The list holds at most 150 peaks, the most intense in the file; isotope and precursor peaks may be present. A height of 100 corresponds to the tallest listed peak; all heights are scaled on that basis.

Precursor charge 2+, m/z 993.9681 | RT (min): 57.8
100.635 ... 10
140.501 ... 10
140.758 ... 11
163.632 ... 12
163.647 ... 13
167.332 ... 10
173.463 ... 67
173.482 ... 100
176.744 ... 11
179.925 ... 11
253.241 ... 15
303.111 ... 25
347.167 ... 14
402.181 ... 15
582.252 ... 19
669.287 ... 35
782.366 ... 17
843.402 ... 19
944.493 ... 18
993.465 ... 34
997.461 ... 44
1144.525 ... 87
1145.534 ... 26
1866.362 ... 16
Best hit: AAC(+57.02)VLDNVFSQLSYEDR
Probability: 0.90
Competing matches: -
Monoisotopic mass: 1985.9153 Da | Error: +3.2 ppm | Share of listed intensity explained: 45% | Cleavages seen: 7 of 16 | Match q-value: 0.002 | Species: Schizosaccharomyces japonicus | Specificity: one end was not made by the enzyme | Stretches of unproven order: A1-C3, L5-V8, S10-Q11, Y14-R17
Fragment annotation: 303.111 b3 | 402.181 b4 | 582.252 y4 | 669.287 y5 | 782.366 y6 | 843.402 b8 | 997.461 y8 | 1144.525 y9 | 1145.534 y9 13C

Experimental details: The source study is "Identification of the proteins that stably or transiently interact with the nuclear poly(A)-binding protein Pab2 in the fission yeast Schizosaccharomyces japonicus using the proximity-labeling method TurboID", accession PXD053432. The biological source of the sample is Schizosaccharomyces japonicus. Experimental condition: material: vegetative cells; genotype: Pab2-TurboID fusion; treatment: bait: Pab2-TurboID proximity labeling; extract: streptavidin enrichment of biotinylated proteins. enzyme=trypsin. Instrument: Orbitrap Fusion (fragmentation by HCD).